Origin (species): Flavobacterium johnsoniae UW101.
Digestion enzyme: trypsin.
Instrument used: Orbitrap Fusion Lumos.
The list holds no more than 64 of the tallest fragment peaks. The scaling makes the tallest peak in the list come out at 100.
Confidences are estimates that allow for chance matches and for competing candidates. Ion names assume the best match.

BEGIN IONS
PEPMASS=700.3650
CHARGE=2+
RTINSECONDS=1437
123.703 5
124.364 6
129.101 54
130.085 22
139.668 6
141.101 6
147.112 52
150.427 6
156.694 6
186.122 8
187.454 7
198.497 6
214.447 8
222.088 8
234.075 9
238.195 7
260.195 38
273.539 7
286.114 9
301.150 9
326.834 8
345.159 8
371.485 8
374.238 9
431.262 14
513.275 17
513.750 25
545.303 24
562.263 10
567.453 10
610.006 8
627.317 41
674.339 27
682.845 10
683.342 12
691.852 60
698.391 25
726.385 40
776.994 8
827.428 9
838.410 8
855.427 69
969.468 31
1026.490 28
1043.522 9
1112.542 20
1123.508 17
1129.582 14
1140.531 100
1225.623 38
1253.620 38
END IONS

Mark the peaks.
ion	m/z
y1+ +K	147.11
y2+ +L	260.20
y3+ +N	374.24
y4+ +G	431.26
y5+ +N	545.30
y6+ +E	674.34
y10+	1129.58
b4+	513.28
b5+ +N	627.32
b6+ +V	726.39
b7+ +E	855.43
b8+ +N	969.47
b9+ +G	1026.49
b9++	513.75
b10+ +N	1140.53
b11+ +L	1253.62
y1-H2O+	129.10
y1-NH3+	130.09
y10-NH3+	1112.54
b10-NH3+	1123.51
b10-NH3++	562.26
a6+	698.39
a7+	827.43
a11+	1225.62
prec-NH3++	691.85
int NGN	286.11

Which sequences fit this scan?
{"NRELNVENGNLK": 0.99}

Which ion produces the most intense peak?
The peak at m/z 1140.531 comes from b10+, that is, the first 10 residues (NRELNVENGN), charge 1+.

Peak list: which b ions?
b4, b5, b6, b7, b8, b9, b10 and b11.

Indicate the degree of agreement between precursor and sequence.
The error is -4.3 ppm relative to the theoretical m/z of 700.3680.

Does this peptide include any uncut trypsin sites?
Missed cleavage count: 1; located after R2.